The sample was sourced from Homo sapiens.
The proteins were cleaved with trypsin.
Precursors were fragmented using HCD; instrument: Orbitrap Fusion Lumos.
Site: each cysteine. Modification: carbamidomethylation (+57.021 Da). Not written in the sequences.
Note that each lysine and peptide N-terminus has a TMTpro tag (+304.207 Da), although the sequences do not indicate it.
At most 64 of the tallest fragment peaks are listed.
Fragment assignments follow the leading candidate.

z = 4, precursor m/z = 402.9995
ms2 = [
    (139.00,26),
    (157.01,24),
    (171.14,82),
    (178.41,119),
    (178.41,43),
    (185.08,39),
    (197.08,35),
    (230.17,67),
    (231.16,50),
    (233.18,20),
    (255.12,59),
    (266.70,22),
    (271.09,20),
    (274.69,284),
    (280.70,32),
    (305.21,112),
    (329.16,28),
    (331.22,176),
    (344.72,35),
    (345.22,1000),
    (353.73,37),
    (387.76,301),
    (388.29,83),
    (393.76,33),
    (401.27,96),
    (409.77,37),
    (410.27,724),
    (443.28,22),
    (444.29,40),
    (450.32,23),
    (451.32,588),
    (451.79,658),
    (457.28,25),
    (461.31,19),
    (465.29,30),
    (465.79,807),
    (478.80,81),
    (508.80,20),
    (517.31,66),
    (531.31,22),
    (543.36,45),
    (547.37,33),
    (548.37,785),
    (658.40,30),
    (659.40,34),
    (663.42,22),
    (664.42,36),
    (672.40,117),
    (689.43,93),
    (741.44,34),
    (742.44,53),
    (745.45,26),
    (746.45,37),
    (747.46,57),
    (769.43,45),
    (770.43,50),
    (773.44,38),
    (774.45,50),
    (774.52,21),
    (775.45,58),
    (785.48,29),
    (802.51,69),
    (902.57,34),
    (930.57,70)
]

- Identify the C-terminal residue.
  Lysine, written K.

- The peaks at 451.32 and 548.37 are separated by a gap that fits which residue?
  The difference is 97.05, which corresponds to proline (P), residue mass 97.05.

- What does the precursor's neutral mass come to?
  It is 1607.969 Da, since (m/z − 1.00728) × 4 gives that value.

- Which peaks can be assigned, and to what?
  451.32 [y1], 548.37 [y2], 274.69 [y2²⁺], 231.16 [b1²⁺], 280.70 [b2²⁺], 689.43 [b3], 345.22 [b3²⁺], 802.51 [b4], 930.57 [b5], 465.79 [b5²⁺], 531.31 [b6²⁺], 543.36 [b2-NH3], 672.40 [b3-NH3], 785.48 [b4-NH3], 457.28 [b5-NH3²⁺], 774.52 [a4], 902.57 [a5], 305.21 [whole tag]

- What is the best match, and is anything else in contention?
  RVEIQMPK (confidence 0.99)

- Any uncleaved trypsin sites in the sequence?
  1 skipped, after R1.

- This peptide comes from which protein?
  Septin-9 (SEPTIN9, Q9UHD8), residues 187 to 194.

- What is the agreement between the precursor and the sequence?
  Computed m/z 402.9992, giving +0.7 ppm error.